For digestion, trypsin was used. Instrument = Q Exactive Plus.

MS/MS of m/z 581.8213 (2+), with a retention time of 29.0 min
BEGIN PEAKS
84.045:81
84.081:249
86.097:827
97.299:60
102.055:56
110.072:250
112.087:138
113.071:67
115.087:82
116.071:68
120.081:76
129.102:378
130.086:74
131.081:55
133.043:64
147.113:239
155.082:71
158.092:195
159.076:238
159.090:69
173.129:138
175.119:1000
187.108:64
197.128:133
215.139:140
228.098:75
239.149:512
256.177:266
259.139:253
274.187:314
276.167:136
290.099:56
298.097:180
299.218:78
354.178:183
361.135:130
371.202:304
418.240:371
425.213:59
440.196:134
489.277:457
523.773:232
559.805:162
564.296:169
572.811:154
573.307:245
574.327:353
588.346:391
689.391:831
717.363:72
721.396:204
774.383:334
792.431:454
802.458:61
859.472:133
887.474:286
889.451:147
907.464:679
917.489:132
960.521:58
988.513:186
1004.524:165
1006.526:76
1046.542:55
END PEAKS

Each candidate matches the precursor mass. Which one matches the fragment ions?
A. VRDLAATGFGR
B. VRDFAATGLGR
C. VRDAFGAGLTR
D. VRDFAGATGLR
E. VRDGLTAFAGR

VRDAFGAGLTR (C).

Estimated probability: 99%
Fragment ions:
m/z 86.097: imm(L/I)
m/z 112.087: imm(R-NH3)
m/z 120.081: imm(F)
m/z 158.092: y1-NH3
m/z 175.119: y1
m/z 197.128: LT-H2O internal
m/z 215.139: LT internal
m/z 239.149: b2-NH3
m/z 256.177: b2
m/z 259.139: y2-NH3
m/z 276.167: y2
m/z 354.178: b3-NH3
m/z 371.202: b3
m/z 425.213: b4-NH3
m/z 523.773: y10-NH3++
m/z 572.811: precursor-H2O++
m/z 573.307: precursor-NH3++
m/z 574.327: y6
m/z 717.363: b7
m/z 721.396: y7
m/z 774.383: b8
m/z 792.431: y8
m/z 859.472: a9
m/z 887.474: b9
m/z 889.451: y9-H2O
m/z 907.464: y9
m/z 960.521: a10
m/z 988.513: b10
m/z 1046.542: y10-NH3